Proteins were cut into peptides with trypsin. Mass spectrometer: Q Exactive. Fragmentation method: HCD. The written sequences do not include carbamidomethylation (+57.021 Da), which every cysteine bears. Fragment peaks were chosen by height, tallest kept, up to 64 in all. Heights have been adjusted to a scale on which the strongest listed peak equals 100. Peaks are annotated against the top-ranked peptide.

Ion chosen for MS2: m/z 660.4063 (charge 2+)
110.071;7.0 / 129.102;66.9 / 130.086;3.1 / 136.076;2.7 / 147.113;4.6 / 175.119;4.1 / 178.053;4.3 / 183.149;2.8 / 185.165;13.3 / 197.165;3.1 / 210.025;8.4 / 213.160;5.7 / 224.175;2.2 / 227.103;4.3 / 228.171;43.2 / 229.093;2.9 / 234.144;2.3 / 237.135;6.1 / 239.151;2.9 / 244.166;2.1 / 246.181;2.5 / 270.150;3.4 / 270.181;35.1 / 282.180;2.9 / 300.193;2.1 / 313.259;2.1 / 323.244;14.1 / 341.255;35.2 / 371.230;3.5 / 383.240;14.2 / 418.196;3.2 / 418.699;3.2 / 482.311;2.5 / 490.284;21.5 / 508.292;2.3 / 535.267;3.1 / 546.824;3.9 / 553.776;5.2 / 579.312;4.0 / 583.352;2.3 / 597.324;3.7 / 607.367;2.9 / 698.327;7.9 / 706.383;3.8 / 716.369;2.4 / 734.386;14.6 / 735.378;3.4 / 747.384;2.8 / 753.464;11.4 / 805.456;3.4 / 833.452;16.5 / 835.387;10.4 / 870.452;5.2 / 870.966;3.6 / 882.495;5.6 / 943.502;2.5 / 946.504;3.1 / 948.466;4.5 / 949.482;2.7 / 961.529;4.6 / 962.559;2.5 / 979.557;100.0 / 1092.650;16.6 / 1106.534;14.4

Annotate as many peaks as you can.
147.113 -> y1 | 246.181 -> y2 | 383.240 -> y3 | 482.311 -> y4 | 583.352 -> y5 | 753.464 -> y7 | 882.495 -> y8 | 979.557 -> y9 | 490.284 -> y9++ | 1092.650 -> y10 | 546.824 -> y10++ | 228.171 -> b2 | 341.255 -> b3 | 129.102 -> y1-H2O | 130.086 -> y1-NH3 | 323.244 -> b3-H2O | 313.259 -> a3 | 227.103 -> int. PE | 237.135 -> int. VH | 371.230 -> int. GLTV | 597.324 -> int. PEGLTV | 110.071 -> H immonium

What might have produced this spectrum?
* VKIPEGLTVHVK	confident, 99%

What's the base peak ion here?
The peak at m/z 979.557 is assigned to y9, which represents the last 9 residues (PEGLTVHVK), charge 1+.